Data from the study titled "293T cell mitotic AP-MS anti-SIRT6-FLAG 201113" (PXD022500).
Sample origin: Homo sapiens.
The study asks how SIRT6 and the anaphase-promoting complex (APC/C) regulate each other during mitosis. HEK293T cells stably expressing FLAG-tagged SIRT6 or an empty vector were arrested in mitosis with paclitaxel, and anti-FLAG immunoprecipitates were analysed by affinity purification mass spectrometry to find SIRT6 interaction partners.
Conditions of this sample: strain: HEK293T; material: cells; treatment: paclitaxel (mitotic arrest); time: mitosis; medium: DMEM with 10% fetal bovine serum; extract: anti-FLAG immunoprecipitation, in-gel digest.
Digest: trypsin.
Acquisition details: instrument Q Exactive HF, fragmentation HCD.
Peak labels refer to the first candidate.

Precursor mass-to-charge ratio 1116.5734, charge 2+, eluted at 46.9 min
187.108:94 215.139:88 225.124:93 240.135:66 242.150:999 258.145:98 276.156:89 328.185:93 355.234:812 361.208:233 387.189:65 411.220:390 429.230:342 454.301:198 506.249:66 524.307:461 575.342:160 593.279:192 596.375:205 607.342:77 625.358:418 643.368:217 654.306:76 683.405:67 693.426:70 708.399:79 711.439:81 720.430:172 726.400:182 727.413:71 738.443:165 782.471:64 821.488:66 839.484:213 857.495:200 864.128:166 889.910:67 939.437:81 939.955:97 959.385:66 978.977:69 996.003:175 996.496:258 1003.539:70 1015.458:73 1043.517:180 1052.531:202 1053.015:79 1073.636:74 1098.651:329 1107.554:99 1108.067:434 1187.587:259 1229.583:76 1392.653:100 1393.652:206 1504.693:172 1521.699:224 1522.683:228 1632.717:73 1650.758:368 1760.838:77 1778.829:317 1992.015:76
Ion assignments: 276.16 is y2; 506.25 is y4; 593.28 is y5; 1015.46 is y9; 1229.58 is y11; 1392.65 is y12; 1521.70 is y13; 1650.76 is y14; 1778.83 is y15; 889.91 is y15 2+; 939.44 is y16 2+; 996.00 is y17 2+; 242.15 is b2; 355.23 is b3; 454.30 is b4; 711.44 is b6; 1003.54 is b8; 978.98 is b17 2+; 1043.52 is b18 2+; 258.15 is y2-H2O; 387.19 is y3-H2O; 1504.69 is y13-NH3; 1632.72 is y14-H2O; 1760.84 is y15-H2O; 225.12 is b2-NH3; 693.43 is b6-H2O; 1107.55 is p-H2O 2+; 1108.07 is p-NH3 2+; 215.14 is internal-IT; 996.50 is y17 2+ isotope
ID: LQLVKEEYITSALESTEEK with a sodium ion in place of a proton (+21.982 Da); the site is not settled
Match probability: 90%